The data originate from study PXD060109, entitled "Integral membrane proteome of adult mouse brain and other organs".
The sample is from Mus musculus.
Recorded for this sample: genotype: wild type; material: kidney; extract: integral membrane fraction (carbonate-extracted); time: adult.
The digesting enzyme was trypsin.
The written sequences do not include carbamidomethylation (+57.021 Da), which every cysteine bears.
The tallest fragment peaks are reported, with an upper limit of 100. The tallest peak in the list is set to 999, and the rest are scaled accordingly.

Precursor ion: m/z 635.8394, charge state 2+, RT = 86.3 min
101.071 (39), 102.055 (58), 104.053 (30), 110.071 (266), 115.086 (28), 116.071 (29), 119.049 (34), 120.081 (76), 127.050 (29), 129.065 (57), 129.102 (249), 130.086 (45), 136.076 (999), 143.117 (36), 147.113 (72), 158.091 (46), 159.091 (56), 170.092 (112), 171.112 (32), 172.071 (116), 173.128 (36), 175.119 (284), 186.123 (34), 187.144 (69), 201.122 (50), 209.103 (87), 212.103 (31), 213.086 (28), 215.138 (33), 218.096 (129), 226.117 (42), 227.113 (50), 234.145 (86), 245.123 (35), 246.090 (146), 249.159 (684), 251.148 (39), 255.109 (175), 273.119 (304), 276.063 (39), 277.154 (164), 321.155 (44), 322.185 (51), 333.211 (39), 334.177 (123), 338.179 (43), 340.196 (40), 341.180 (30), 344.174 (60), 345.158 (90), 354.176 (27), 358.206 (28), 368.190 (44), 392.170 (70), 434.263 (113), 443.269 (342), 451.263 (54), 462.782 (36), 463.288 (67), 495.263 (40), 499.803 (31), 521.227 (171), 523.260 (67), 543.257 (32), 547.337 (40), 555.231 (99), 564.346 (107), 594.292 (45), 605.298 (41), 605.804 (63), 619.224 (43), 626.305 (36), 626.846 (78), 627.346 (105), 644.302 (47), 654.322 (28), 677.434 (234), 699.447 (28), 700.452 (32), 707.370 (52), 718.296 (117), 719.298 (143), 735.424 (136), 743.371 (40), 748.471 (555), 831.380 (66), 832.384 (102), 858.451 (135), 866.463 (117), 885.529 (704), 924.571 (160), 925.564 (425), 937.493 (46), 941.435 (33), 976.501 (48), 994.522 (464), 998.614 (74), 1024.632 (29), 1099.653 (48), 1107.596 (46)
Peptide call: YLGAMTSLTVSK - 0.99
Formula: C56H95N13O18S
Calculated mass: 1269.6639 Da
Precursor error: +0.3 ppm
Bond coverage: 10 of 11
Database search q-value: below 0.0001
Protein: Sodium/glucose cotransporter 2 (Slc5a2, Q923I7)
Location: 231-242
Organism: Mus musculus
Precursor neutral mass: 1269.664 Da
Order not shown by the fragments: T6-S7
Peak identities: imm(M) 104.053 | y1-H2O 129.102 | y1-NH3 130.086 | imm(Y) 136.076 | y1 147.113 | y2 234.145 | a2 249.159 | b2 277.154 | y3 333.211 | b3 334.177 | y4 434.263 | y5 547.337 | precursor-H2O++ 626.846 | precursor-H2O++ iso1 627.346 | y7 735.424 | y8 866.463 | y9 937.493 | y10-H2O 976.501 | y10 994.522 | y11 1107.596
Further peaks fit a co-eluting peptide: EQGKEVGETLLYYGCR/3 at m/z 634.64, with y1 175.119 | y3 392.170 | y4 555.231 | y5 718.296 | y6 831.380